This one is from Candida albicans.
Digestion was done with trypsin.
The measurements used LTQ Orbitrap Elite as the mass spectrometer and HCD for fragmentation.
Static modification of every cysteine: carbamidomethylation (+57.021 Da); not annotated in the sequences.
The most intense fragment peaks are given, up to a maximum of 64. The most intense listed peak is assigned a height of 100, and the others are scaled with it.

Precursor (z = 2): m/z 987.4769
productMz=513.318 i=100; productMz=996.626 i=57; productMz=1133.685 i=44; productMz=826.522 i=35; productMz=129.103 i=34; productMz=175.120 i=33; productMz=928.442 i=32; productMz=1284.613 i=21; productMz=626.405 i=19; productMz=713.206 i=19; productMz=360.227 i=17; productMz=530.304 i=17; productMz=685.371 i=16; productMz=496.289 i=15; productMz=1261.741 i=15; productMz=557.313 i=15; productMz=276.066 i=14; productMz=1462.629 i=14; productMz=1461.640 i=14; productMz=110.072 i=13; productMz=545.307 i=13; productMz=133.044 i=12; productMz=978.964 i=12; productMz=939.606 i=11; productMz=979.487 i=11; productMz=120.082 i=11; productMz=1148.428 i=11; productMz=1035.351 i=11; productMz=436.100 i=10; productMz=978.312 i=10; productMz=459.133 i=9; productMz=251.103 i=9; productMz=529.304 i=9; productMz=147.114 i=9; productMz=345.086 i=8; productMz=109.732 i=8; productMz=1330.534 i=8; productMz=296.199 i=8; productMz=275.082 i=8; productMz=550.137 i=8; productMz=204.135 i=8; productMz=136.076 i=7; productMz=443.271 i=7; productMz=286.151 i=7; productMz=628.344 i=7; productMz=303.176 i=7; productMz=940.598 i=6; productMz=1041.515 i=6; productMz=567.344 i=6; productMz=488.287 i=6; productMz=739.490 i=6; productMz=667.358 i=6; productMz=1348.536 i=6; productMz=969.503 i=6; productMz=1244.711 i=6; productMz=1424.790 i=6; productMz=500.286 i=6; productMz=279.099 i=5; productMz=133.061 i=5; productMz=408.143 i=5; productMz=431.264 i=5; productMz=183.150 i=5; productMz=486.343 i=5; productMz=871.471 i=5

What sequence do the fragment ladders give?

The neutral mass is 1972.939 Da for the 2+ precursor at m/z 987.4769.

y series, read from the C-terminus, starting from water plus a proton (19.018):
y1 175.120: +156.102 = R
y2 303.176: +128.056 = Q
y4 513.318: +210.142 = tentatively L/I + P, order unknown
y5 626.405: +113.087 = L/I
y6 739.490: +113.085 = L/I
y7 826.522: +87.032 = S
y8 939.606: +113.084 = L/I
y9 996.626: +57.020 = G
y10 1133.685: +137.059 = H
y11 1261.741: +128.056 = Q
y12 1424.790: +163.049 = Y
Whole peptide (MH+) minus the last y ion: 549.16 = a gap of unknown composition

b series, read from the N-terminus, beginning at a proton (1.007):
b2 276.066: +275.059 = tentatively C(+57.02) + D, order unknown
b3 436.100: +160.034 = C(+57.02)
b4 550.137: +114.037 = N
b5 713.206: +163.069 = Y
b7 978.312: +265.106 = tentatively H + Q, order unknown
b8 1035.351: +57.039 = G
b9 1148.428: +113.077 = L/I
b11 1348.536: +200.108 = tentatively L/I + S, or T + V, order unknown

Together the steps give [275.059]CNYQHGLSLL[210.142]QR, with each open stretch written as its mass. Read L as L or I.

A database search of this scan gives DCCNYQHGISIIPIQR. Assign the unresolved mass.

DC(+57.02) weighs 275.058, for the gap of 275.059.
PI weighs 210.137, for the gap of 210.142.
Calculated mass 1972.925 Da; observed 1972.939 Da.

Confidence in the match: 0.99
Marked peaks: 110.072 imm. H, 133.044 imm. C(cam), 136.076 imm. Y, 175.120 y1, 275.082 internal CN, 276.066 b2, 286.151 y2-17, 303.176 y2, 436.100 b3, 496.289 y4-17, 513.318 y4, 550.137 b4, 567.344 y10^2, 626.405 y5, 713.206 b5, 739.490 y6, 826.522 y7, 939.606 y8, 978.312 b7, 978.964 p-17^2, 996.626 y9, 1035.351 b8, 1133.685 y10, 1148.428 b9, 1244.711 y11-17, 1261.741 y11, 1330.534 b11-18, 1348.536 b11, 1424.790 y12, 1461.640 b12